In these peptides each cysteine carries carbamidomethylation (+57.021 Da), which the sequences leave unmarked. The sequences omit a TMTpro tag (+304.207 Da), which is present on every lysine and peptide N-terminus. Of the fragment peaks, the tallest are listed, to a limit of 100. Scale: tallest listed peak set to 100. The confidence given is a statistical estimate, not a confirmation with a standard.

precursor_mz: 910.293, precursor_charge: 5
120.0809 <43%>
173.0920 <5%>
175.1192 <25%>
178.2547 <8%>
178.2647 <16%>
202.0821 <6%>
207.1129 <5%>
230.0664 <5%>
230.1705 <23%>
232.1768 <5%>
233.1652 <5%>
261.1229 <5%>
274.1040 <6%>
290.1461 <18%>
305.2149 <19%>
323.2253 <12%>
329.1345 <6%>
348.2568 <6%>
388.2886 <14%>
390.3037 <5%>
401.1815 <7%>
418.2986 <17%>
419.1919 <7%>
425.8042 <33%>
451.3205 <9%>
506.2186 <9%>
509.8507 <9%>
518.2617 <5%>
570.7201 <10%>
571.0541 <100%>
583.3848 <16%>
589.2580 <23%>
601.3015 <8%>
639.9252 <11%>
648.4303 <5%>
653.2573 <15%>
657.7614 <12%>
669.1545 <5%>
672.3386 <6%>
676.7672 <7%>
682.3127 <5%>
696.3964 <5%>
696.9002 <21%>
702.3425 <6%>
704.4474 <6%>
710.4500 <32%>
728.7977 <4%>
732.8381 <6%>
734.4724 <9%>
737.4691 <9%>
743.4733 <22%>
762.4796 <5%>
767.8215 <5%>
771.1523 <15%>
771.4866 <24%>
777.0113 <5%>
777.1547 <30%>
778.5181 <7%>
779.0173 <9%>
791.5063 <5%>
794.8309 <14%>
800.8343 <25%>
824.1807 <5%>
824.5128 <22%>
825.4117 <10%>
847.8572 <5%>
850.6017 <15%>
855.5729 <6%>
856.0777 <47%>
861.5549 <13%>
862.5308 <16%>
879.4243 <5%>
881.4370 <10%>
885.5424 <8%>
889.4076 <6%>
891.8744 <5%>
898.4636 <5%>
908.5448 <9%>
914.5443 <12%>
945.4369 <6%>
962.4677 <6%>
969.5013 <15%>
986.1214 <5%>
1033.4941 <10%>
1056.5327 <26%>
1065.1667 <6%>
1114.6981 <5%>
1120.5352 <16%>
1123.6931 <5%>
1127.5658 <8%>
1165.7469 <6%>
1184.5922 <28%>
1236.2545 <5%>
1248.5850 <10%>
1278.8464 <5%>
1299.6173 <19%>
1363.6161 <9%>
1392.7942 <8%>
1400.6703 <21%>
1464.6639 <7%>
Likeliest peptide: LKPAFIKPYGTVTAANSSFLTDGASAM(ox)LIM(ox)SEDR
How sure: 0.99
Monoisotopic mass: 4546.4273 Da
Share of listed intensity explained: 58%
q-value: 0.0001
Ion assignments: immonium F = 120.0809, internal-TA = 173.0920, y1 = 175.1192, internal-NS = 202.0821, internal-PY = 261.1229, internal-TDG = 274.1040, y2 = 290.1461, tag ion = 305.2149, a1 = 390.3037, y3-H2O = 401.1815, b1 = 418.2986, y3 = 419.1919, b2++ = 425.8042, y4 = 506.2186, b4++ = 509.8507, internal-PYGTV = 518.2617, b7+++ = 571.0541, b5++ = 583.3848, y5-CH4SO = 589.2580, b6++ = 639.9252, y5 = 653.2573, b9+++ = 657.7614, b10+++ = 676.7672, y6-CH4SO = 702.3425, b11+++ = 710.4500, b12+++ = 743.4733, b13+++ = 777.1547, b14+++ = 800.8343, b15+++ = 824.5128, b2 = 850.6017, b7++ = 856.0777, internal-PAFIK = 861.5549, b16+++ = 862.5308, y7 = 879.4243, y8-CH4SO = 962.4677, y9-CH4SO = 1033.4941, b11++ = 1065.1667, b12++ = 1114.6981, y10-CH4SO = 1120.5352, b15++ = 1236.2545, y12-CH4SO = 1248.5850, b6 = 1278.8464, y13-CH4SO = 1363.6161, y14-CH4SO = 1464.6639

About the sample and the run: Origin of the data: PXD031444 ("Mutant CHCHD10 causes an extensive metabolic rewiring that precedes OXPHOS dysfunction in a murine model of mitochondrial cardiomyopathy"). In terms of species, the sample is from Mus musculus. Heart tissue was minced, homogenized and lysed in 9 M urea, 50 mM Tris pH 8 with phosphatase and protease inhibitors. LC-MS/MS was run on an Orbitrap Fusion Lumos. The sample: material: heart. The proteins had been digested by trypsin. The spectra come from Orbitrap Fusion Lumos, and fragmentation was by HCD.